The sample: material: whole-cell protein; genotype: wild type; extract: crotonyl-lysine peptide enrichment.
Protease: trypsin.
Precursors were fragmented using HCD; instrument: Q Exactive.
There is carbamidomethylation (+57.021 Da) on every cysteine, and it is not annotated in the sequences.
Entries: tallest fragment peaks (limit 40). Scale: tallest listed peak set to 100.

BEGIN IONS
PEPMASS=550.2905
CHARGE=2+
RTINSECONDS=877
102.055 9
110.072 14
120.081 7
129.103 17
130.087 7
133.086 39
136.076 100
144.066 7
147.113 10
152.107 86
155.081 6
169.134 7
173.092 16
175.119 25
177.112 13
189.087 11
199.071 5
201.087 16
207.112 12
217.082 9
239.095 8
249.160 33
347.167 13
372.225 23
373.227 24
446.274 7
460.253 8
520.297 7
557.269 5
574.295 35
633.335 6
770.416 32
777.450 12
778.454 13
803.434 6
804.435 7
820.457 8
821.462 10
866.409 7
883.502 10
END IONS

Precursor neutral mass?
Multiplying (m/z − 1.00728) by 2 gives a neutral mass of 1098.566 Da.

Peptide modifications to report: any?
Yes, it is modified: crotonylation on K4.

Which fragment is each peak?
574.295 y5, 770.416 y6, 175.119 y1, 347.167 y3, 189.087 a2, 883.502 y7, 217.082 b2, 460.253 y4, 557.269 y5-NH3, 199.071 b2-H2O

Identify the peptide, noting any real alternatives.
DTLK[Crotonyl]NLGDR
Conf.: confident

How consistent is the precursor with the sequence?
The calculated m/z is 550.2907, so the error is -0.4 ppm.

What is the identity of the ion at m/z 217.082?
The peak at m/z 217.082 is assigned to b2, which represents the first 2 residues (DT), charge 1+.

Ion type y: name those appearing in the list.
y1, y3, y4, y5, y6 and y7.